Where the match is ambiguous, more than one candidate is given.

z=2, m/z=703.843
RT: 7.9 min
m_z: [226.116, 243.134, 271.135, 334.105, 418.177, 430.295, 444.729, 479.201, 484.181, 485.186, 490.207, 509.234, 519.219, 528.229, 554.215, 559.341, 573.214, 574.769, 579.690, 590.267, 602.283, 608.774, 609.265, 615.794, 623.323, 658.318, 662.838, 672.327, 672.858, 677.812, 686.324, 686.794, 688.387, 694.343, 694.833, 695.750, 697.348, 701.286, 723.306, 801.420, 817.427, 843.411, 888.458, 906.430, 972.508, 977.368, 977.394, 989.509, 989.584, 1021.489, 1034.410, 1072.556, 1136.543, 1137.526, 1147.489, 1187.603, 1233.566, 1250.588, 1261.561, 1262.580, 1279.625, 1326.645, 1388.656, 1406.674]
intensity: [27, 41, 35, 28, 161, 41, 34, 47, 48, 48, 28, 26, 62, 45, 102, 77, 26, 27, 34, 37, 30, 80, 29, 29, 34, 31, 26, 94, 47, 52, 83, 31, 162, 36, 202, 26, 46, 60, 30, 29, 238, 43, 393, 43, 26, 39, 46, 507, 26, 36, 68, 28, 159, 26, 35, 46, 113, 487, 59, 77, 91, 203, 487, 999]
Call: (cam)-VNM(ox)TAEEEGLLK (80%); else something else (20%)
Ions assigned: 418.18 = b3, 430.30 = y4, 444.73 = y8(2+), 519.22 = b4, 559.34 = y5, 590.27 = b5, 688.39 = y6, 694.83 = p-H2O(2+), 701.29 = b6-H2O, 817.43 = y7, 888.46 = y8, 977.39 = b8, 989.51 = y9, 1034.41 = b9, 1136.54 = y10, 1147.49 = b10, 1233.57 = y11-NH3, 1250.59 = y11, 1406.67 = p

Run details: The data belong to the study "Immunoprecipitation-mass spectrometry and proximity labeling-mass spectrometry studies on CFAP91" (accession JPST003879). This sample is of Mus musculus origin. The sample: method: nanoLC-MS/MS, timsTOF Pro. Digestion: trypsin.